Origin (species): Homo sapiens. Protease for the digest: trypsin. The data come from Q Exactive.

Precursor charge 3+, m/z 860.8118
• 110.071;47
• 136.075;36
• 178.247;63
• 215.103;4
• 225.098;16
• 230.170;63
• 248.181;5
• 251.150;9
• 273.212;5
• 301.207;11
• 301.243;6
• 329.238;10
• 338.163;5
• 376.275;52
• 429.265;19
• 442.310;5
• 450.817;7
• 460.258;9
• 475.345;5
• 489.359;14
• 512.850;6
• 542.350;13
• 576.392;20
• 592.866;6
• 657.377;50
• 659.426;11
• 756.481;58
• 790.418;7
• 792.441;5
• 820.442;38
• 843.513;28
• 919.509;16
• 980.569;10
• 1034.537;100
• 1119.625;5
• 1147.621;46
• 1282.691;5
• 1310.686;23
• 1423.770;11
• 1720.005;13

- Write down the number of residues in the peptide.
  A total of 18 residues.

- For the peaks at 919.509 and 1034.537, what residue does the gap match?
  They sit 115.028 apart, and that matches aspartate (D) (residue mass 115.027).

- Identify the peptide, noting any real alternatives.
  1) (tmt)-AQLDYVDLYLIHSPM(ox)SLK(tmt) - 0.90

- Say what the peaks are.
  immonium H at 110.07; immonium Y at 136.08; internal-VD at 215.10; internal-HS at 225.10; cleaved tag at 230.17; internal-IH at 251.15; a1 at 273.21; b1 at 301.21; y1 at 376.28; b2 at 429.27; y2 at 489.36; b3 at 542.35; y3 at 576.39; b4 at 657.38; y4-CH4SO at 659.43; y5-CH4SO at 756.48; a5 at 792.44; b5 at 820.44; y6-CH4SO at 843.51; b6 at 919.51; y7-CH4SO at 980.57; b7 at 1034.54; a8 at 1119.63; b8 at 1147.62; a9 at 1282.69; b9 at 1310.69; b10 at 1423.77

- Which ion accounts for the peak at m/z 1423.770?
  The signal at m/z 1423.770 is annotated b10: the first 10 residues (AQLDYVDLYL), charge 1+.

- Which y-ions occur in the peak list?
  y1, y2 and y3.

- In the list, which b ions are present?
  b1, b2, b3, b4, b5, b6, b7, b8, b9 and b10.